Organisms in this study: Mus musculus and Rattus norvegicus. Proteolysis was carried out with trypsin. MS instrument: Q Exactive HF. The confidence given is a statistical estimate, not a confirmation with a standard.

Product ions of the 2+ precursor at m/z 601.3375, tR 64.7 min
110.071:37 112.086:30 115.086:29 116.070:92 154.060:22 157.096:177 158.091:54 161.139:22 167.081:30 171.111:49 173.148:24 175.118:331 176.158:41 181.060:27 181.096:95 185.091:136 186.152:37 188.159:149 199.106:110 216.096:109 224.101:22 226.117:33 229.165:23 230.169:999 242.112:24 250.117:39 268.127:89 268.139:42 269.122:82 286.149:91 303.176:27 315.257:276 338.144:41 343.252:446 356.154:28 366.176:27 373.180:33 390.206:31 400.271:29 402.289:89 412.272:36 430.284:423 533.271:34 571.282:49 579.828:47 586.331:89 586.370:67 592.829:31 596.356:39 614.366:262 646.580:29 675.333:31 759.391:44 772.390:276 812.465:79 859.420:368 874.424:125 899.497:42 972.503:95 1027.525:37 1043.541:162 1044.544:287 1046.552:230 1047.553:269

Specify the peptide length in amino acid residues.
Residue count: 9.

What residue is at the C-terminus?
R, that is, arginine.

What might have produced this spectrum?
  (tmt)-LSPSPTSQR, 99%

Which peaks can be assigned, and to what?
- immonium R-NH3, 112.086
- int. SP-CO, 157.096
- y(1)-NH3, 158.091
- int. SP-H2O, 167.081
- int. PT-CO, 171.111
- y(1), 175.118
- int. PT-H2O, 181.096
- int. SP, 185.091
- int. PT, 199.106
- int. SQ, 216.096
- cleaved tag, 230.169
- y(2)-NH3, 286.149
- y(2), 303.176
- a(1), 315.257
- b(1), 343.252
- y(3)-NH3, 373.180
- y(3), 390.206
- a(2), 402.289
- b(2)-H2O, 412.272
- b(2), 430.284
- y(5)-NH3, 571.282
- a(4), 586.370
- b(4)-H2O, 596.356
- b(4), 614.366
- y(6), 675.333
- y(7), 772.390
- b(6), 812.465
- y(8), 859.420
- b(7), 899.497

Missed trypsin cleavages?
There are none.

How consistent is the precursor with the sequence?
The calculated m/z comes out at 601.3405, for an error of -5.1 ppm.

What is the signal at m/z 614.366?
The peak at m/z 614.366 comes from b(4), that is, the first 4 residues (LSPS), charge 1+.

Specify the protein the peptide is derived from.
Prelamin-A/C (Lmna, P48678, Mus musculus), residues 389 to 397; the same sequence is also encoded elsewhere (other genes: 2).